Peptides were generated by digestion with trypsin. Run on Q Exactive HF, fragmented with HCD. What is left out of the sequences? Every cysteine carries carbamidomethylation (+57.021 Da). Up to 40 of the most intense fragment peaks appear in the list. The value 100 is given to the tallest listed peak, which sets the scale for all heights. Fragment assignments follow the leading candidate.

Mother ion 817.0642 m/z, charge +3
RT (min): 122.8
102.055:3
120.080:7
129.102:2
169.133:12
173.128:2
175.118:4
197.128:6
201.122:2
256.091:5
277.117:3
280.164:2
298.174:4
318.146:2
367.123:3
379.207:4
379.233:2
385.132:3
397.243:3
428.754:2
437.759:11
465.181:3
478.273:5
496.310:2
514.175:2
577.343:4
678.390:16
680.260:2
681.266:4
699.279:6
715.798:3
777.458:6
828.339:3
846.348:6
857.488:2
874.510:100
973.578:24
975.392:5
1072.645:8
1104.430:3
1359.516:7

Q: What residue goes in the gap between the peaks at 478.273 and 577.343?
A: The residue matching the gap of 99.070 is valine (V), residue mass 99.068.

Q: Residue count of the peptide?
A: 22 residues long.

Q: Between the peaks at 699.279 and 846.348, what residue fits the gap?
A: Gap: 147.069 | Match: phenylalanine (F) | Residue mass: 147.068

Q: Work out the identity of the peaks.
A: 874.510 (y8); 973.578 (y9); 678.390 (y6); 169.133 (internal VP-CO); 437.759 (y8++); 1072.645 (y10); 120.080 (imm. F); 1359.516 (b12-H2O); 197.128 (internal VP); 777.458 (y7); 846.348 (b7); 699.279 (b6); 975.392 (b8); 478.273 (y4); 379.207 (y3); 681.266 (b6-H2O); 577.343 (y5); 175.118 (y1); 298.174 (internal PVT); 1104.430 (b9); 465.181 (b4); 397.243 (internal TVVP); 102.055 (imm. E); 828.339 (b7-H2O); 277.117 (internal FE); 173.128 (internal TV-CO); 318.146 (b3); 428.754 (y8-H2O++); 857.488 (y8-NH3); 280.164 (internal PVT-H2O); 496.310 (internal PVTVV); 201.122 (internal TV)

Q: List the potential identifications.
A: LGM(ox)M(ox)SFFEEDGTVVPVTVVGFR
Posterior probability: 99%
Alternatives: n/a

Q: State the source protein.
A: Large ribosomal subunit protein uL3c (RPL3A, Q9SKX4, Arabidopsis thaliana), residues 63 to 84; number of other genes with the same peptide: 1.

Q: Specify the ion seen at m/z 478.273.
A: m/z 478.273 is labelled y4, which refers to the last 4 residues (VGFR), charge 1+.